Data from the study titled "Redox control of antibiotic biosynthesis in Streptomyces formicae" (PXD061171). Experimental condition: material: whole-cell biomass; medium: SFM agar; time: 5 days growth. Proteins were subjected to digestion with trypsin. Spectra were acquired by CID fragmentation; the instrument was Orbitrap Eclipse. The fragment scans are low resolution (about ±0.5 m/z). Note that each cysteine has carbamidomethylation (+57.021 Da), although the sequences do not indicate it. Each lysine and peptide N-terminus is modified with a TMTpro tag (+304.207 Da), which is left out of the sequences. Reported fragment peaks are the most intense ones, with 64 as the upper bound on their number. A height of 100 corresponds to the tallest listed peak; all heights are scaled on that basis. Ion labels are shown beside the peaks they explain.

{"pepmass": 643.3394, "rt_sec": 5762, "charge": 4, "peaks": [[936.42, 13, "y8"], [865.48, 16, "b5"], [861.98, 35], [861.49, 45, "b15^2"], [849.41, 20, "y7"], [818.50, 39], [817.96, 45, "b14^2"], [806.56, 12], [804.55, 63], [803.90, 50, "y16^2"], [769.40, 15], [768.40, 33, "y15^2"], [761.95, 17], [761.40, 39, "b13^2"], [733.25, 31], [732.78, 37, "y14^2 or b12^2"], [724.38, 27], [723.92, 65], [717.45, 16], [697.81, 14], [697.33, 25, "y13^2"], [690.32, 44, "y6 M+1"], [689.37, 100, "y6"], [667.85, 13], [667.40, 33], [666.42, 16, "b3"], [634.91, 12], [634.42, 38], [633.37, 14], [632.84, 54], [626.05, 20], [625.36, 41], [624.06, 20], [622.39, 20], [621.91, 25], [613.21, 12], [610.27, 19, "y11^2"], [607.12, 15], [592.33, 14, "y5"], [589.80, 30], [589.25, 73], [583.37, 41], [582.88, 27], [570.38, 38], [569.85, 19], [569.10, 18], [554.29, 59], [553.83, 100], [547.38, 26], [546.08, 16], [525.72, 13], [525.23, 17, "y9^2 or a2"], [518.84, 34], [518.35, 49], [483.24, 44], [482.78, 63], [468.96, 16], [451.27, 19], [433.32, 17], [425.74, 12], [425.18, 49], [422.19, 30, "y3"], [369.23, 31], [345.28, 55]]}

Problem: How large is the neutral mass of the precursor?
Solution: Neutral mass: 2569.328 Da; formula: (m/z − 1.00728) × 4.

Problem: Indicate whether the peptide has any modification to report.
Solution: No reportable modification.

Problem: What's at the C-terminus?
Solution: Arginine (R).

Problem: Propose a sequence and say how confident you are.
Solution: TFLAQVAAASSIGISCPGLSCR, 99%

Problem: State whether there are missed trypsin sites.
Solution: No site was missed.